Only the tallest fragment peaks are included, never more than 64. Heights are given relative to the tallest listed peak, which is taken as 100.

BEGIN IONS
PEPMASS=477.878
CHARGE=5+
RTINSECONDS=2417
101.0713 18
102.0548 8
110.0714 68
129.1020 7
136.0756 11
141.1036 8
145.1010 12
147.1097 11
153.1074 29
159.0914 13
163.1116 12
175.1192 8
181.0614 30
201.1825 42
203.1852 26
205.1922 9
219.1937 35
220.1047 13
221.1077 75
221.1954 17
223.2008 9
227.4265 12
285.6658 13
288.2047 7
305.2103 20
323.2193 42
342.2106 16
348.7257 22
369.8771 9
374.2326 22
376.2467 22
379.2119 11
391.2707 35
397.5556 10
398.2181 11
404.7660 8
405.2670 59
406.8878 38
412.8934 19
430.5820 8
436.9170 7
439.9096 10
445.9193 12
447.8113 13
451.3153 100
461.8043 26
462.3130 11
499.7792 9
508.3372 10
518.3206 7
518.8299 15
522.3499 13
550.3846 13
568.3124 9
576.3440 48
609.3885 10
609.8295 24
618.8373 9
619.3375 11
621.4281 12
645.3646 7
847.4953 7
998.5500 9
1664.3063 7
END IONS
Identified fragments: 451.3153 = y1 +K[+304.2054]; 522.3499 = y2 +A; 609.3885 = y3 +S; 376.2467 = b1 +[+304.2054]-A; 285.6658 = b3^2 +HG; 342.2106 = b4^2 +L; 998.5500 = b7 +LDS; 499.7792 = b7^2; 568.3124 = b8^2 +H; 379.2119 = b8^3; 618.8373 = b9^2 +T; 412.8934 = b9^3; 445.9193 = b10^3 +V; 609.8295 = b9-H2O^2; 101.0713 = imm(Q); 110.0714 = imm(H); 305.2103 = tag ion; 619.3375 = b9^2 13C
First choice: [+304.2054]-AHGLLDSHTVLQISSAK[+304.2054]
Confidence: 99%
Calculated mass: 2384.3637 Da
Intensity explained: 32%
Cleavages seen: 10 of 16
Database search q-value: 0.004
Organism: Capra hircus
Measured neutral mass: 2384.354 Da

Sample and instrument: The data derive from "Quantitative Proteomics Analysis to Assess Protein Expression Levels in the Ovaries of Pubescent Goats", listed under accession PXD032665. The analysed material came from Capra hircus. Digestion was done with trypsin. The data come from Q Exactive HF.